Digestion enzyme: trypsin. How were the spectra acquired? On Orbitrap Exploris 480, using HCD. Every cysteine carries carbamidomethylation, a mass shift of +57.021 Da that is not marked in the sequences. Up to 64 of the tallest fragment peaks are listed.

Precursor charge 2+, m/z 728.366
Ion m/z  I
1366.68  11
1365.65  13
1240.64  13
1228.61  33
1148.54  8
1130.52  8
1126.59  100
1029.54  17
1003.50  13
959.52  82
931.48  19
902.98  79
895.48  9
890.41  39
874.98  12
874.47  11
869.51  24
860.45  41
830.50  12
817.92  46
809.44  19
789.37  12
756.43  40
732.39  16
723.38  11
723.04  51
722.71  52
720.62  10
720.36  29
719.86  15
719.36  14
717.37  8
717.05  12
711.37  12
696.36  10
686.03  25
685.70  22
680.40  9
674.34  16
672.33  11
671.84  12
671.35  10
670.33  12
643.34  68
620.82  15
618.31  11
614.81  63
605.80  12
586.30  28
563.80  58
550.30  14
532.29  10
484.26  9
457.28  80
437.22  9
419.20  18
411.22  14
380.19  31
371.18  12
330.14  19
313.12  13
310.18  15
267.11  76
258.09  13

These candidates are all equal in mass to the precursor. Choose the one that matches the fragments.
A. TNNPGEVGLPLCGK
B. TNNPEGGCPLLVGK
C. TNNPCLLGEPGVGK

C, TNNPCLLGEPGVGK. Number of matched b and y ions: 6 for A, 6 for B and 10 for C.

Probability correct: 0.99
Ions assigned:
1126.59	y11
457.28	y5
643.34	y7
563.80	y11^2+
756.43	y8
869.51	y9
330.14	b3
1029.54	y10
620.82	y12^2+
719.86	parent-NH3^2+
719.36	parent-H2O^2+
313.12	b3-NH3
1240.64	y12
371.18	PCL internal
670.33	PCLLGE internal
484.26	PCLL internal
Looks chimeric with: EHLGLPDRDDVKEGVITYK, 3+, precursor 728.71. Ions: b2 267.11, y2 310.18, b3 380.19, y3 411.22, b4 437.22, b5 550.30, y6 680.40, y7 809.44, b10 1148.54